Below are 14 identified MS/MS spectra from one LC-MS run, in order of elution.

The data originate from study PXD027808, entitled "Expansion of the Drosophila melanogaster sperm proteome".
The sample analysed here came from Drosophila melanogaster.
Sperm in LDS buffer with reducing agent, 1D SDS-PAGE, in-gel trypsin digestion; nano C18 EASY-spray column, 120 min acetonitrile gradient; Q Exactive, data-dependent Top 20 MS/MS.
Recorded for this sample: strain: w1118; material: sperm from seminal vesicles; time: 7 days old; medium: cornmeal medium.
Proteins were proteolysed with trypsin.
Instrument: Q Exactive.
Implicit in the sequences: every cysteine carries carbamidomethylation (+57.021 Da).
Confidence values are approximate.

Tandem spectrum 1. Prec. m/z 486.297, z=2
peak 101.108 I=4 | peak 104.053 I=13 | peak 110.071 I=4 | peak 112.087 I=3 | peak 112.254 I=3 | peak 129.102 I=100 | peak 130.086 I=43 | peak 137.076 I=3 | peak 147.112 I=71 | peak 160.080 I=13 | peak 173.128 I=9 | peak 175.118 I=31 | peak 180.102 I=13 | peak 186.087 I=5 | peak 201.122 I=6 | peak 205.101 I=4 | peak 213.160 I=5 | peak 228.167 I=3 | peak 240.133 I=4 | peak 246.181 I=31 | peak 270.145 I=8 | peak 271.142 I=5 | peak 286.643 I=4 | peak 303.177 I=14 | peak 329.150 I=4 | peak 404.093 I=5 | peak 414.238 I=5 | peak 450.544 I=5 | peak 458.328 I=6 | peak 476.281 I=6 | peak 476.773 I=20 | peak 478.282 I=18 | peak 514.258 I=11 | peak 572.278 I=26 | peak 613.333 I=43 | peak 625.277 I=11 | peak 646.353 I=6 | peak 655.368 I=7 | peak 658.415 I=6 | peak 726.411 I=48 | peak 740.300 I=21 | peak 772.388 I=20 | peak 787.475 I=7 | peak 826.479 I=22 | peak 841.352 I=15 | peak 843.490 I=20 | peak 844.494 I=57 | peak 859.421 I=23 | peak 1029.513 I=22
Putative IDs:
#1 KGQAEVLVK, 99%
Explained peaks:
- 101.108: a1
- 129.102: y1-H2O
- 130.086: y1-NH3
- 147.112: y1
- 246.181: y2
- 458.328: y4
- 514.258: b5
- 613.333: b6
- 658.415: y6
- 726.411: b7
- 826.479: y8-NH3
- 843.490: y8

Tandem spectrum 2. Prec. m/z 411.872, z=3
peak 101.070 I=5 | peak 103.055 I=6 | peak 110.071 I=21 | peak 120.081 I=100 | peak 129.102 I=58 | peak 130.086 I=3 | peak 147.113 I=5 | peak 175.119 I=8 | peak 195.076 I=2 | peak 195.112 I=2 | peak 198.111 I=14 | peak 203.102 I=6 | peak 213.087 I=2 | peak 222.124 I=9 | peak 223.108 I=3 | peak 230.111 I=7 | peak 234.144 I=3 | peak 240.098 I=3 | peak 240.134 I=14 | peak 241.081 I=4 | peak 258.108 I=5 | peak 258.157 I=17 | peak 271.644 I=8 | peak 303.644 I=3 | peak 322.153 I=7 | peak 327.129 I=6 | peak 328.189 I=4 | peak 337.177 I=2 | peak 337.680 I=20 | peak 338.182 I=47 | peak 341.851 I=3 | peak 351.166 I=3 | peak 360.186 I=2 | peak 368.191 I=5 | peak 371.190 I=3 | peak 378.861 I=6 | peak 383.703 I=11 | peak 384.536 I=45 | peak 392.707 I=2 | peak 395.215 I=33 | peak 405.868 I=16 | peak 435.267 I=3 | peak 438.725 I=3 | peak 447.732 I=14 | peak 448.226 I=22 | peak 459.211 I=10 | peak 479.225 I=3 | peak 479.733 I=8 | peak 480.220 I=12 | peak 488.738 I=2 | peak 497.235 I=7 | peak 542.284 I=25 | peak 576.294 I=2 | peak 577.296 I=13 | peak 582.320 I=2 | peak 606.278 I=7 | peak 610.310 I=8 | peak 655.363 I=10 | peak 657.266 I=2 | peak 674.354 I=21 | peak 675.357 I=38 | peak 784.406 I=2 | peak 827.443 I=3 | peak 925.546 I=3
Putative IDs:
#1 EKQELFHM[+15.9949]R, 99%
Explained peaks:
- 101.070: imm(Q)
- 110.071: imm(H)
- 120.081: imm(F)
- 175.119: y1
- 198.111: y3-CH4SO²⁺
- 230.111: y3²⁺
- 240.134: b2-H2O
- 258.157: y2-CH4SO
- 271.644: y4-CH4SO²⁺
- 303.644: y4²⁺
- 322.153: y2
- 328.189: y5-CH4SO²⁺
- 360.186: y5²⁺
- 368.191: b3-H2O
- 371.190: internal QEL
- 395.215: y3-CH4SO
- 405.868: parent-H2O³⁺
- 447.732: b7-H2O²⁺
- 448.226: b7-NH3²⁺
- 459.211: y3
- 479.733: y7-H2O²⁺
- 480.220: y7-NH3²⁺
- 488.738: y7²⁺
- 497.235: b4-H2O
- 542.284: y4-CH4SO
- 606.278: y4
- 610.310: b5-H2O
- 655.363: y5-CH4SO
- 784.406: y6-CH4SO

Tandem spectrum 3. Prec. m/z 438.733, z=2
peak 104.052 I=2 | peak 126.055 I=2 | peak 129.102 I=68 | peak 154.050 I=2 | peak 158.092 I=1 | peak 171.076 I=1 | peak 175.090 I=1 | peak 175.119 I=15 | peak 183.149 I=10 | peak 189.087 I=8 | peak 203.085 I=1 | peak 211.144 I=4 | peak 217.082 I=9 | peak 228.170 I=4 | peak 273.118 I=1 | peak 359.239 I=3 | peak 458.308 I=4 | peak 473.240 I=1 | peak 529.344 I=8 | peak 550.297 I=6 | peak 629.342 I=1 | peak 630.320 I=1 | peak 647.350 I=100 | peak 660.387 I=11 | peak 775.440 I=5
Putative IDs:
#1 SEMAVALR, 99%
Explained peaks:
- 104.052: imm(M)
- 158.092: y1-NH3
- 175.119: y1
- 189.087: a2
- 217.082: b2
- 359.239: y3
- 458.308: y4
- 529.344: y5
- 660.387: y6

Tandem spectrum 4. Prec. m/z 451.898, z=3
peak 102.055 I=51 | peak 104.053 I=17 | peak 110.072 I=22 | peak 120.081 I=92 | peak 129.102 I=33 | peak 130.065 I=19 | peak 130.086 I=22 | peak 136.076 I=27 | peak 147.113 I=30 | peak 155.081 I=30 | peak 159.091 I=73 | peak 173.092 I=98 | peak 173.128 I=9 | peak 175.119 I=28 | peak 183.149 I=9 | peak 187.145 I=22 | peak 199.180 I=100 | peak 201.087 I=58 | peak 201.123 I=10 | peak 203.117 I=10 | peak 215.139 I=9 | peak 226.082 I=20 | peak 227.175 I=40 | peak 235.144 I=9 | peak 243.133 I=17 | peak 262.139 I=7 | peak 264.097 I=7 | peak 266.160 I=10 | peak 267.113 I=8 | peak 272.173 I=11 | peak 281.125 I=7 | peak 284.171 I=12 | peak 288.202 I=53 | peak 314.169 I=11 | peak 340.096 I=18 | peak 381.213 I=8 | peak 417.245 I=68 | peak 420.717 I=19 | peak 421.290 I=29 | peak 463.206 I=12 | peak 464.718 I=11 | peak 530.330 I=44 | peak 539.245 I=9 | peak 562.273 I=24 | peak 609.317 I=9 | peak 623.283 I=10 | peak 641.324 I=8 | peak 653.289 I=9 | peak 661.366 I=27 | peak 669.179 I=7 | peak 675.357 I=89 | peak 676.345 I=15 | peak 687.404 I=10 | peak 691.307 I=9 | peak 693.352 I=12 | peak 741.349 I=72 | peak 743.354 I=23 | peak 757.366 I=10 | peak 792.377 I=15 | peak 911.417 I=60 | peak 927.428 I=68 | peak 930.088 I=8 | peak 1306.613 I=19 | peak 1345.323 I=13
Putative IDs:
#1 AELLWAQEEHK, 99%
Explained peaks:
- 102.055: imm(E)
- 110.072: imm(H)
- 129.102: y1-H2O
- 130.086: y1-NH3
- 147.113: y1
- 159.091: imm(W)
- 173.092: a2
- 201.087: b2
- 266.160: y2-H2O
- 284.171: y2
- 314.169: b3
- 653.289: y5-NH3
- 741.349: y6
- 927.428: y7

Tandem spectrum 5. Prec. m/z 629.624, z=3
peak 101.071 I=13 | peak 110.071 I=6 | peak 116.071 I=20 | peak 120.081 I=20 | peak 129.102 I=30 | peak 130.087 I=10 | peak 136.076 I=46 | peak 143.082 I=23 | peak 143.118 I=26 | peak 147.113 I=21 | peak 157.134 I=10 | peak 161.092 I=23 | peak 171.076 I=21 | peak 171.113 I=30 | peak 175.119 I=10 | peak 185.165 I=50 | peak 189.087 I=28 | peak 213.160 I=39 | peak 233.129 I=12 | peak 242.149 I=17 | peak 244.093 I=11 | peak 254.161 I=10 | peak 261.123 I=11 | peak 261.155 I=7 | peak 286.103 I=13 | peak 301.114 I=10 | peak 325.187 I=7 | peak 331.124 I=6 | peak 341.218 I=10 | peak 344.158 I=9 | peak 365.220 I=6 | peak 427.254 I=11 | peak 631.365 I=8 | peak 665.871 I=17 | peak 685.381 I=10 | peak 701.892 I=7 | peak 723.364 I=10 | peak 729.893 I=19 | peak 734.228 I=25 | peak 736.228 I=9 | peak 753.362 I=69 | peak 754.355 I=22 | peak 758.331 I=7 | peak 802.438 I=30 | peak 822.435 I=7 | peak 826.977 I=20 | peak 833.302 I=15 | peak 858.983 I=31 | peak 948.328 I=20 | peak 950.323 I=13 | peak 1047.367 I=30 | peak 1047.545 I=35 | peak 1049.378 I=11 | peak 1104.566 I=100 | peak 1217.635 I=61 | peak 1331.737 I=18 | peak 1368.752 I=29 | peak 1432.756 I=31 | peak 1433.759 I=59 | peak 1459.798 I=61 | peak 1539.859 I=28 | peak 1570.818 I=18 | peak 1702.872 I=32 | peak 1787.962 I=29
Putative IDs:
#1 TNDLDAQYGGVPYTMNK, 90%
Explained peaks:
- 101.071: imm(Q)
- 129.102: y1-H2O
- 130.087: y1-NH3
- 136.076: imm(Y)
- 147.113: y1
- 261.155: y2
- 331.124: b3
- 753.362: y6
- 758.331: b7

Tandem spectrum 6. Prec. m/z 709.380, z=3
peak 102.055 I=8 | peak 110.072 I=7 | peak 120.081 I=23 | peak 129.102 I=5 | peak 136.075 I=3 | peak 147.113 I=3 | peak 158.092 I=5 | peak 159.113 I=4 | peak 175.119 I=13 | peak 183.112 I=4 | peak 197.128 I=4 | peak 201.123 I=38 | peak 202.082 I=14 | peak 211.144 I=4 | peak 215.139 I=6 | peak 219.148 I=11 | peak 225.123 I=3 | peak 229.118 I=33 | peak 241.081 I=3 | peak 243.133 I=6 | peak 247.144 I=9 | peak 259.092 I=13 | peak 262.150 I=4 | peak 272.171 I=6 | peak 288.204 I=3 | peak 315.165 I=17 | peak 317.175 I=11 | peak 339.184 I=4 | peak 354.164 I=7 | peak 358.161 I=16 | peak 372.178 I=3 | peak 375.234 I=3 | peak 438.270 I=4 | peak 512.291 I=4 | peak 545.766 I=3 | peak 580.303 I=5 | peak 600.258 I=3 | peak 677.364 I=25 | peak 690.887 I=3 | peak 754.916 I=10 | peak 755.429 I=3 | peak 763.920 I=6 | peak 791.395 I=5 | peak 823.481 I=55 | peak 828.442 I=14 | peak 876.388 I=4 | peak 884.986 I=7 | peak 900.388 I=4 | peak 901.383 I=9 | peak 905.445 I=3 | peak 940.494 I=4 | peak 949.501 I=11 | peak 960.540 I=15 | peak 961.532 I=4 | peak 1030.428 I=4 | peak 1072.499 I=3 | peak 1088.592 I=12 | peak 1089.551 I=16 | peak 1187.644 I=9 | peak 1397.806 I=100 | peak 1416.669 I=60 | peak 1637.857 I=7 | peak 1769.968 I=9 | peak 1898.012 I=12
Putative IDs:
#1 VEELEEPLVQHPTLHISR, 99%
Explained peaks:
- 102.055: imm(E)
- 110.072: imm(H)
- 158.092: y1-NH3
- 175.119: y1
- 197.128: internal TL-H2O
- 201.123: a2
- 211.144: internal PL
- 215.139: internal TL
- 225.123: internal EL-H2O
- 229.118: b2
- 241.081: internal EE-H2O
- 243.133: internal EL
- 259.092: internal EE
- 262.150: y2
- 354.164: internal EEL-H2O
- 358.161: b3
- 372.178: internal EEL
- 375.234: y3
- 438.270: internal PLVQ
- 512.291: y4
- 690.887: y12-NH3²⁺
- 754.916: y13-H2O²⁺
- 763.920: y13²⁺
- 823.481: y7
- 828.442: y14²⁺
- 884.986: y15²⁺
- 940.494: y16-H2O²⁺
- 949.501: y16²⁺
- 960.540: y8
- 1088.592: y9
- 1187.644: y10
- 1397.806: y12
- 1637.857: y14-H2O
- 1898.012: y16

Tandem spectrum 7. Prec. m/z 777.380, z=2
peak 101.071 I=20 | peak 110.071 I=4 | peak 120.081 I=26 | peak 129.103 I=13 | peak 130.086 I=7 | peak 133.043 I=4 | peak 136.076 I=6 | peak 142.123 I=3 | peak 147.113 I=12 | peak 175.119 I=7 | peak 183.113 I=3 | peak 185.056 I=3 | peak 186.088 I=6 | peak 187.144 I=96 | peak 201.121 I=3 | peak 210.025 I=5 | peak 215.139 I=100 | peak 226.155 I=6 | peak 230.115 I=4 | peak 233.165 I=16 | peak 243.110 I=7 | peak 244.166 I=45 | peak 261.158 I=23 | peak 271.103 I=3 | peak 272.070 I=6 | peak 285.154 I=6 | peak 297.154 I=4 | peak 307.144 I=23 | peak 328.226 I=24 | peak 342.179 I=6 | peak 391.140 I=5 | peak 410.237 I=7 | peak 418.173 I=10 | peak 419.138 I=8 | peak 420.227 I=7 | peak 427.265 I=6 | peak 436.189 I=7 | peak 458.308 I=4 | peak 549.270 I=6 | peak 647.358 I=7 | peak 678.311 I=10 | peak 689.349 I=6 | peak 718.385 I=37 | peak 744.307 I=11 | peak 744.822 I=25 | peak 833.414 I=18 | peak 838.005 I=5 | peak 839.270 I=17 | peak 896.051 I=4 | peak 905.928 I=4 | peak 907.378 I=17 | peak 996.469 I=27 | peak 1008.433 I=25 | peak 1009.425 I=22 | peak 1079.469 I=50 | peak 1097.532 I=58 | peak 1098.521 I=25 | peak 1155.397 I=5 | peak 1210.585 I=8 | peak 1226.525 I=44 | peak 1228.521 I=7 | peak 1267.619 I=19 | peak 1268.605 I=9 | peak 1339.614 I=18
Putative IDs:
#1 TIIFATNDELECK, 99%
Explained peaks:
- 120.081: imm(F)
- 129.103: y1-H2O
- 130.086: y1-NH3
- 133.043: imm(C(cam))
- 147.113: y1
- 187.144: a2
- 215.139: b2
- 233.165: internal IF-CO
- 261.158: internal IF
- 307.144: y2
- 328.226: b3
- 418.173: y3-H2O
- 436.189: y3
- 549.270: y4
- 678.311: y5
- 907.378: y7
- 1008.433: y8
- 1079.469: y9
- 1226.525: y10
- 1339.614: y11

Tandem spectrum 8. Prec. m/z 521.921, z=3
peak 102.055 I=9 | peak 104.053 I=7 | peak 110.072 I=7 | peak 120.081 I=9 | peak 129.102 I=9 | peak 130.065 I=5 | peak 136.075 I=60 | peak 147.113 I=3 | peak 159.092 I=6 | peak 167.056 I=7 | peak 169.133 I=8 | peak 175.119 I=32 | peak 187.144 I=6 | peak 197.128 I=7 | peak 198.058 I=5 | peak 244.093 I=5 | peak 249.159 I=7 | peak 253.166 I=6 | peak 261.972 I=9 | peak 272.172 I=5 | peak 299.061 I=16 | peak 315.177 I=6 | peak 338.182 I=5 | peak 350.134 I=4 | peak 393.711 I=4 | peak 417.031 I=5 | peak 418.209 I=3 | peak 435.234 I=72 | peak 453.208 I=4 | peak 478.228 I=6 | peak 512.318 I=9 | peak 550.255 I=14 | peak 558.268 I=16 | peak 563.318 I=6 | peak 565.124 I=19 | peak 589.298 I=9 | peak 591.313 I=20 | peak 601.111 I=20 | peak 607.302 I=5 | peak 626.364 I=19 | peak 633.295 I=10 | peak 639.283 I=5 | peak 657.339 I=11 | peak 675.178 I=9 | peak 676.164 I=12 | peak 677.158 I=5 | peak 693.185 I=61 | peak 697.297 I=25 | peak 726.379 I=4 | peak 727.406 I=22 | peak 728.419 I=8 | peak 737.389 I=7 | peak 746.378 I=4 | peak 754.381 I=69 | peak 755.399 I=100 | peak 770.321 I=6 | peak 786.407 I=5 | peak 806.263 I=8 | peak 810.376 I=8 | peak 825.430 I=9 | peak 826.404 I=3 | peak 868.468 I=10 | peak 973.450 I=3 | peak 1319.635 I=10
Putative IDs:
#1 KSDFIYLM[+15.9949]DPYR, 99%
Explained peaks:
- 104.053: imm(M)
- 120.081: imm(F)
- 136.075: imm(Y)
- 175.119: y1
- 338.182: y2
- 350.134: internal SDF
- 418.209: y3-NH3
- 435.234: y3
- 478.228: b4
- 550.255: y4
- 563.318: a5
- 591.313: b5
- 633.295: y5-CH4SO
- 697.297: y5
- 726.379: a6
- 746.378: y6-CH4SO
- 754.381: b6
- 810.376: y6
- 973.450: y7

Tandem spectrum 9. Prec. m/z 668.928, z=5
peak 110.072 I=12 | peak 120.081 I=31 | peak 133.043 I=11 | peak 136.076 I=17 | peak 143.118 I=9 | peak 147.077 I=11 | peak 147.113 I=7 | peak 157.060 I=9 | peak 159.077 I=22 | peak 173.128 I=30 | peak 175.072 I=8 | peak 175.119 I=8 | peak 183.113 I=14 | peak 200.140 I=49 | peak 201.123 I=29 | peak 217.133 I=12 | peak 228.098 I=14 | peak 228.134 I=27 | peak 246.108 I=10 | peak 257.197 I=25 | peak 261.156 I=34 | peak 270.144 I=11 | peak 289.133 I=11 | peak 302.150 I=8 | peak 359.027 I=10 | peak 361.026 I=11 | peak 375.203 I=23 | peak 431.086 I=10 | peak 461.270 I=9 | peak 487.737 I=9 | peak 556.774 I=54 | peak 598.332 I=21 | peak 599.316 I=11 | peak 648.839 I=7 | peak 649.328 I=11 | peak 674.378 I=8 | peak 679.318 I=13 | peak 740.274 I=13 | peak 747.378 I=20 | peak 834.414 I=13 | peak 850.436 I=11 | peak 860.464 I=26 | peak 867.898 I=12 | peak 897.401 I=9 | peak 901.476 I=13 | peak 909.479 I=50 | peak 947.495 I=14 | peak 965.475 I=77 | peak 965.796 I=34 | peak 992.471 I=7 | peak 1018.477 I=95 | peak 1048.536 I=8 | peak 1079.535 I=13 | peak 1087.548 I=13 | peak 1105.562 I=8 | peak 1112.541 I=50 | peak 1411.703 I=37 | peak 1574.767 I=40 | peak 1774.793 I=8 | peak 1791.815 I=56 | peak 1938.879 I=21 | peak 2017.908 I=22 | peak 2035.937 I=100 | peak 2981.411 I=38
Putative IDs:
#1 ISSASPDINHGLIPFGCYDVCKPVDHSINK, 99%
Explained peaks:
- 110.072: imm(H)
- 120.081: imm(F)
- 133.043: imm(C(cam))
- 136.076: imm(Y)
- 147.077: internal SS-CO
- 147.113: y1
- 157.060: internal SS-H2O
- 159.077: internal SA
- 173.128: a2
- 175.072: internal SS
- 183.113: b2-H2O
- 200.140: internal IN-CO
- 201.123: b2
- 228.098: internal SSA-H2O
- 228.134: internal IN
- 246.108: internal SSA
- 261.156: y2
- 270.144: b3-H2O
- 289.133: internal CK
- 302.150: internal PFG
- 461.270: y4
- 598.332: y5
- 648.839: y11²⁺
- 649.328: internal PVDHSI
- 679.318: y17³⁺
- 740.274: internal PFGCYD
- 867.898: y14²⁺
- 909.479: y8
- 965.475: b18²⁺
- 965.796: y25³⁺
- 1018.477: y17²⁺
- 1411.703: y12
- 1574.767: y13
- 1774.793: y15-NH3
- 1791.815: y15
- 1938.879: y16
- 2017.908: y17-H2O
- 2035.937: y17

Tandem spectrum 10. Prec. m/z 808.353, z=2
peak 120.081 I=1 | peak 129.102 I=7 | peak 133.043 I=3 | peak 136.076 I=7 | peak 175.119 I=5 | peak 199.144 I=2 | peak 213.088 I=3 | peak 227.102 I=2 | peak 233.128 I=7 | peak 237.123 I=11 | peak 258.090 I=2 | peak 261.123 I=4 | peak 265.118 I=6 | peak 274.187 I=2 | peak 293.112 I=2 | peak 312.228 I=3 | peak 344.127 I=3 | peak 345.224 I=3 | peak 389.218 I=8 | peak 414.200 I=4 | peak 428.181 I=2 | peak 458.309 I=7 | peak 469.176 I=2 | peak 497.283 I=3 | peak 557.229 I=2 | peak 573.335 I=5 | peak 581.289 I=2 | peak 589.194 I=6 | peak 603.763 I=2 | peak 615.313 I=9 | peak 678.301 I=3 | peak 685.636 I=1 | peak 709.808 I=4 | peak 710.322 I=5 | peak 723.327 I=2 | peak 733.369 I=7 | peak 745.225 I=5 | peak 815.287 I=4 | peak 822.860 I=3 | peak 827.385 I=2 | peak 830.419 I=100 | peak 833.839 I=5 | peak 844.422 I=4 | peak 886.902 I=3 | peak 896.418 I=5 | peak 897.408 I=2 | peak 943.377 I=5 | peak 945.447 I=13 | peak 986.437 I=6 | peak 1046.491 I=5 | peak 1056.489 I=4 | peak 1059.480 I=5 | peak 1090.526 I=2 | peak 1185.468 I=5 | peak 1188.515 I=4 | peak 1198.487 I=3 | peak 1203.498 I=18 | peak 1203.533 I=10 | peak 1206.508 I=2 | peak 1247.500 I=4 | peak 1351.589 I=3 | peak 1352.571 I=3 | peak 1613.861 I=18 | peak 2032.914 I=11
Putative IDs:
#1 TYYEYWEGETFK, 90%
Explained peaks:
- 120.081: imm(F)
- 129.102: y1-H2O
- 136.076: imm(Y)
- 237.123: a2
- 265.118: b2
- 428.181: b3
- 557.229: b4
- 581.289: y5
- 710.322: y6
- 896.418: y7
- 1059.480: y8
- 1188.515: y9
- 1351.589: y10

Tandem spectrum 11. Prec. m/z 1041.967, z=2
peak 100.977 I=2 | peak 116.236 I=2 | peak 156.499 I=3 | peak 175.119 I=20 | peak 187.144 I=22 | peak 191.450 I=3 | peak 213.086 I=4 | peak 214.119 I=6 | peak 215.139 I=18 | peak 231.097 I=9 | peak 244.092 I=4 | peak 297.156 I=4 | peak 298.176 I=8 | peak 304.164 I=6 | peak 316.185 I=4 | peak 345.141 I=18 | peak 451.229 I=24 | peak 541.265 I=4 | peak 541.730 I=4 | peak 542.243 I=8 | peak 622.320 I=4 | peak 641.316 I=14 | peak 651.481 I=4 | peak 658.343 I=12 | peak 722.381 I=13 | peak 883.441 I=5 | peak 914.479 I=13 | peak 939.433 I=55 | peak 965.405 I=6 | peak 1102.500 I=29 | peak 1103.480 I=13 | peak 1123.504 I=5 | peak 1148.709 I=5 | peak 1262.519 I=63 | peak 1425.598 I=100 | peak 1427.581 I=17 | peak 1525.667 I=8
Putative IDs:
#1 TLTENVYCYGCTGIFER, 99%
Explained peaks:
- 175.119: y1
- 187.144: a2
- 213.086: internal TE-H2O
- 214.119: internal NV
- 215.139: b2
- 231.097: internal TE
- 244.092: internal EN
- 298.176: b3-H2O
- 304.164: y2
- 316.185: b3
- 345.141: internal TEN
- 451.229: y3
- 541.265: b5-H2O
- 542.243: b5-NH3
- 641.316: b6-NH3
- 658.343: b6
- 722.381: y6
- 939.433: y8
- 1102.500: y9
- 1262.519: y10
- 1425.598: y11

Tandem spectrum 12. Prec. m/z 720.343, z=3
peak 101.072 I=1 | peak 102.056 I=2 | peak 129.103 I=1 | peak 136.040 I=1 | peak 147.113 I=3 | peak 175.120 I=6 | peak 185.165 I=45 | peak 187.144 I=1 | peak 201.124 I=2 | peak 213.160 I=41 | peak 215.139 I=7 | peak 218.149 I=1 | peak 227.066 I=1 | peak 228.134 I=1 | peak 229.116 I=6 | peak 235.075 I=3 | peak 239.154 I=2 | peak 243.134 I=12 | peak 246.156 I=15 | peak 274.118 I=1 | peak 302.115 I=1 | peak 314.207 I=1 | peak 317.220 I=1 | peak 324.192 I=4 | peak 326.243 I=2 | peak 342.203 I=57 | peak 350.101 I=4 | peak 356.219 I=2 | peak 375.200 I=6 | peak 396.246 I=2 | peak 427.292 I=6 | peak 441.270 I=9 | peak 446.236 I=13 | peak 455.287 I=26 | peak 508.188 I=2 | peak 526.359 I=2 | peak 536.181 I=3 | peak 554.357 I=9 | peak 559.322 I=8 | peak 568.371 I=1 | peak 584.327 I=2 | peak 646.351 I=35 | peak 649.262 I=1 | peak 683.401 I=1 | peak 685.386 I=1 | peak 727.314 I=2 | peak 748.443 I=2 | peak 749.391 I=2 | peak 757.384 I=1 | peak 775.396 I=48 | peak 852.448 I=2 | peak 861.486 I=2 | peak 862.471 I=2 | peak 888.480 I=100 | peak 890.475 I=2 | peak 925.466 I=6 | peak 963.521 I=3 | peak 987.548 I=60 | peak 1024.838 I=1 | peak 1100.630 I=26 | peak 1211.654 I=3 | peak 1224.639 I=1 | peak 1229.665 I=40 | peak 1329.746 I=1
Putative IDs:
#1 SM[+15.9949]DWIETQNLNSFLM[+15.9949]VAK, 90%
Explained peaks:
- 101.072: imm(Q)
- 102.056: imm(E)
- 129.103: y1-H2O
- 147.113: y1
- 201.124: y2-NH3
- 218.149: y2
- 235.075: b2
- 317.220: y3
- 350.101: b3
- 508.188: a4
- 536.181: b4
- 649.262: b5
- 861.486: y8-CH4SO

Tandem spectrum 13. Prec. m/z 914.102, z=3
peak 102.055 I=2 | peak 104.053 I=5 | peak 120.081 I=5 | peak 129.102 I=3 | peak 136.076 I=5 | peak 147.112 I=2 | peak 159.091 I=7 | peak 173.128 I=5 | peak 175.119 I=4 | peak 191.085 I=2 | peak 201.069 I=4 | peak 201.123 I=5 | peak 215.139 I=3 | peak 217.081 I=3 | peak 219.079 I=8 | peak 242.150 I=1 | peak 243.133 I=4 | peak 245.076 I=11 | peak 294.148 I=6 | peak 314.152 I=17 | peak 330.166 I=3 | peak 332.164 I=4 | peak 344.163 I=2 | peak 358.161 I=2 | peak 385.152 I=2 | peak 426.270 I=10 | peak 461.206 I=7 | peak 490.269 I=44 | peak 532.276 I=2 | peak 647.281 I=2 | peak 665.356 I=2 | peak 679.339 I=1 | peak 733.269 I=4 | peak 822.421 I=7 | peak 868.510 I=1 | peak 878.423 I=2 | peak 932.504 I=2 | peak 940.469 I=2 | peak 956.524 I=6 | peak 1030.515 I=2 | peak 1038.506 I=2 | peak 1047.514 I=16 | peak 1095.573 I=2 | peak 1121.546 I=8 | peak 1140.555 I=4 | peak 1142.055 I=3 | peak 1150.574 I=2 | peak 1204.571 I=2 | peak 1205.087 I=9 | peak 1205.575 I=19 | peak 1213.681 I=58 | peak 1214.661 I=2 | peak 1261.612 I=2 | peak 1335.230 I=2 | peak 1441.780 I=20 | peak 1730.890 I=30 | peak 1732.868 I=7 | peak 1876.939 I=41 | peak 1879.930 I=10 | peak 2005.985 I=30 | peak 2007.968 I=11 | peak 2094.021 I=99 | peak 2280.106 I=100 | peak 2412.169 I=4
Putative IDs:
#1 MSLEWSEFSSDLDTRPNAWSILR, 90%
Explained peaks:
- 102.055: imm(E)
- 104.053: imm(M)
- 120.081: imm(F)
- 159.091: imm(W)
- 173.128: internal SL-CO
- 175.119: y1
- 191.085: a2
- 201.069: b2-H2O
- 201.123: internal SL
- 215.139: internal LE-CO
- 217.081: internal SE
- 219.079: b2
- 243.133: internal LE
- 314.152: b3-H2O
- 330.166: internal SLE
- 332.164: b3
- 461.206: b4
- 647.281: b5
- 822.421: y14²⁺
- 956.524: y8
- 1038.506: y18-H2O²⁺
- 1047.514: y18²⁺
- 1140.555: y19²⁺
- 1205.087: y20²⁺
- 1213.681: y10
- 1261.612: y21²⁺
- 1441.780: y12
- 1730.890: y15
- 2094.021: y18
- 2280.106: y19

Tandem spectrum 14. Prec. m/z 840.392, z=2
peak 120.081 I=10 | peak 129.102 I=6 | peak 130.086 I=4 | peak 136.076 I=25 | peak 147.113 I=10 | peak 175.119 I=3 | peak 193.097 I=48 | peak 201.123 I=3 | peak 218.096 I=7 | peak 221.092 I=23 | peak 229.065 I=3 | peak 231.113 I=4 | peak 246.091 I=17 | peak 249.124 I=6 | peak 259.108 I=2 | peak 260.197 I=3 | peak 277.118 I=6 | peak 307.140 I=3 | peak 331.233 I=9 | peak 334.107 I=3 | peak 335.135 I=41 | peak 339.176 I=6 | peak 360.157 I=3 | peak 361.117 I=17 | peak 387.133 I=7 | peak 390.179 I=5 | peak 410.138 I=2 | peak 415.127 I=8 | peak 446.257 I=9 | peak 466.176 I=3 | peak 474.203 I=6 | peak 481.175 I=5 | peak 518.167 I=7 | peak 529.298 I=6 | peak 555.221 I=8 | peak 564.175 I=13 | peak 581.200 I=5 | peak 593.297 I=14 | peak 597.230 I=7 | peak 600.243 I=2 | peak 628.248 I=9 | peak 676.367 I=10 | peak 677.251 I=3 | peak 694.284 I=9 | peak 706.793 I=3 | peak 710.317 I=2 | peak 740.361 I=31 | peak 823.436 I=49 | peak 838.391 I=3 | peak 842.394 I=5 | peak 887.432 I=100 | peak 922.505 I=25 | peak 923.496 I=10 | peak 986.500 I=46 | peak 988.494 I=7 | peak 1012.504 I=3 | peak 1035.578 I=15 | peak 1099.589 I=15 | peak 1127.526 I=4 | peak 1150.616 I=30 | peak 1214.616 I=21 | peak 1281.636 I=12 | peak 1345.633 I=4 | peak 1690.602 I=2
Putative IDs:
#1 GYNMDLVFFM[+15.9949]DALK, 99%
Explained peaks:
- 120.081: imm(F)
- 129.102: y1-H2O
- 130.086: y1-NH3
- 136.076: imm(Y)
- 147.113: y1
- 193.097: a2
- 218.096: internal NM-CO
- 221.092: b2
- 246.091: internal NM
- 260.197: y2
- 307.140: a3
- 331.233: y3
- 334.107: internal M[+15.9949]DA
- 335.135: b3
- 360.157: internal MDL
- 361.117: internal NMD
- 410.138: internal FM[+15.9949]D
- 446.257: y4
- 466.176: b4
- 474.203: internal NMDL
- 481.175: internal FM[+15.9949]DA
- 529.298: y5-CH4SO
- 564.175: b5-NH3
- 581.200: b5
- 593.297: y5
- 676.367: y6-CH4SO
- 677.251: b6-NH3
- 694.284: b6
- 740.361: y6
- 823.436: y7-CH4SO
- 887.432: y7
- 922.505: y8-CH4SO
- 986.500: y8
- 1099.589: y9
- 1150.616: y10-CH4SO
- 1214.616: y10
- 1345.633: y11